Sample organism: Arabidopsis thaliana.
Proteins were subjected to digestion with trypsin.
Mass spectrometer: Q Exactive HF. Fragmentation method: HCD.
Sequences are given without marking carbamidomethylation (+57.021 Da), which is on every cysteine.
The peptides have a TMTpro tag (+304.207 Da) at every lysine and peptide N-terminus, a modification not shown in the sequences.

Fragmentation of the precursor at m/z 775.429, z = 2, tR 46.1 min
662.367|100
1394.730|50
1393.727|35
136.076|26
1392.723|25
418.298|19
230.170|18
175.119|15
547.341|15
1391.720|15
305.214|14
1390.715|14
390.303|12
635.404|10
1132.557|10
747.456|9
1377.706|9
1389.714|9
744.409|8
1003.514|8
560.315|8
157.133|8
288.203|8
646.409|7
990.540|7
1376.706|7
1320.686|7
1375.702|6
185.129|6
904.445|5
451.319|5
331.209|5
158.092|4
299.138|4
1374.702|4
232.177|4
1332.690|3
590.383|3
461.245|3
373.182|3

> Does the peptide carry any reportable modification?
No modifications to list.

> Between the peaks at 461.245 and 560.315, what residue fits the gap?
The residue mass of valine (V) is 99.068, which matches the gap of 99.070.

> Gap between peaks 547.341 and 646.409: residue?
The peaks are 99.068 apart, matching valine (V) with residue mass 99.068.

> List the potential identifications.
{"IEVSQEVANTR": "99%"}

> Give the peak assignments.
b1 = 418.298; y1 = 175.119; b2 = 547.341; cleaved tag = 305.214; a1 = 390.303; y10 = 1132.557; y9 = 1003.514; y5 = 560.315; b3 = 646.409; b6 = 990.540; y8 = 904.445; y1-NH3 = 158.092; y4 = 461.245; y3-NH3 = 373.182

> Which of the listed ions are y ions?
y1, y4, y5, y8, y9 and y10.

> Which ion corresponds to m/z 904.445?
Peak at m/z 904.445, assigned y8: the last 8 residues (SQEVANTR), charge 1+.